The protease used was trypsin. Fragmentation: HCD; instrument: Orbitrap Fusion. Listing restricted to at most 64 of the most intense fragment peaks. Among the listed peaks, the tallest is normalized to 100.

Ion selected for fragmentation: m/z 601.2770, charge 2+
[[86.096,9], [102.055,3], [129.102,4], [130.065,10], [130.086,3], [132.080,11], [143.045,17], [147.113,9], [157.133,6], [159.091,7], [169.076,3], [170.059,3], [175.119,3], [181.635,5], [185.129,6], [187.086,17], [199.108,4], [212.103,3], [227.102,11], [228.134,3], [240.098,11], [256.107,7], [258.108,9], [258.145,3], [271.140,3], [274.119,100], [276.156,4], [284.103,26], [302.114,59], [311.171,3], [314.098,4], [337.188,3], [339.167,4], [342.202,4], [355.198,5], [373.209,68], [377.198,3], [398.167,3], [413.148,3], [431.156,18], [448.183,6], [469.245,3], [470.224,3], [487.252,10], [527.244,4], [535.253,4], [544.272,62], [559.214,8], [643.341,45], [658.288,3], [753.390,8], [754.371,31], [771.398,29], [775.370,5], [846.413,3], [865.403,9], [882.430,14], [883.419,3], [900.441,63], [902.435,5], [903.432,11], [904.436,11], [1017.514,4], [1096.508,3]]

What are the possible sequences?
DWEQVGNPEK (firm, 99%)

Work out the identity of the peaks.
m/z 102.055: E immonium
m/z 129.102: y1-H2O
m/z 130.086: y1-NH3
m/z 147.113: y1
m/z 159.091: W immonium
m/z 199.108: int. PE-CO
m/z 212.103: int. NP
m/z 227.102: int. PE
m/z 228.134: int. QV
m/z 240.098: int. EQ-H2O
m/z 258.108: int. EQ
m/z 258.145: y2-H2O
m/z 271.140: int. VGN
m/z 274.119: a2
m/z 276.156: y2
m/z 284.103: b2-H2O
m/z 302.114: b2
m/z 355.198: y3-H2O
m/z 373.209: y3
m/z 377.198: y7-H2O++
m/z 398.167: int. GNPE
m/z 413.148: b3-H2O
m/z 431.156: b3
m/z 469.245: y4-H2O
m/z 470.224: y4-NH3
m/z 487.252: y4
m/z 527.244: y5-NH3
m/z 535.253: y9-NH3++
m/z 544.272: y5
m/z 559.214: b4
m/z 643.341: y6
m/z 658.288: b5
m/z 753.390: y7-H2O
m/z 754.371: y7-NH3
m/z 771.398: y7
m/z 882.430: y8-H2O
m/z 883.419: y8-NH3
m/z 900.441: y8